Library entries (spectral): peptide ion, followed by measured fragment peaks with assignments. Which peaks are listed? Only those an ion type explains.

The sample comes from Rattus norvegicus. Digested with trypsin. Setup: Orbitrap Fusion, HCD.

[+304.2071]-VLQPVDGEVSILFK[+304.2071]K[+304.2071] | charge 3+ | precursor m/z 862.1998
120.081 32 imm(F)
169.133 94 internal-PV-28
187.071 36 internal-GE
197.128 47 internal-PV
201.123 18 internal-SI
242.150 38 internal-LQ
302.098 61 internal-DGE
305.214 292 tag ion
312.155 142 internal-PVD
369.177 73 internal-PVDG
376.288 361 a1
401.166 28 internal-VDGE
404.283 856 b1
442.314 23 y2(2+)
451.320 347 y1
489.372 42 a2
498.219 137 internal-PVDGE
515.849 43 y3(2+)
517.367 533 b2
572.391 50 y4(2+)
580.378 31 internal-FK[+304.2071]
597.288 46 internal-PVDGEV
617.430 95 a3
645.425 999 b3
672.448 43 y6(2+)
693.462 29 internal-LFK[+304.2071]
721.982 19 y7(2+)
813.552 28 a5
815.015 26 y9(2+)
841.547 98 b5
883.622 137 y2
956.573 125 b6
970.586 32 y12(2+)
1013.594 29 b7
1030.691 155 y3
1142.637 78 b8
1143.774 131 y4
1241.705 27 b9
1256.859 33 y5
1310.726 37 b10-18
1343.890 74 y6
1442.955 23 y7
1629.023 27 y9
1940.169 28 y12
Reliability: very high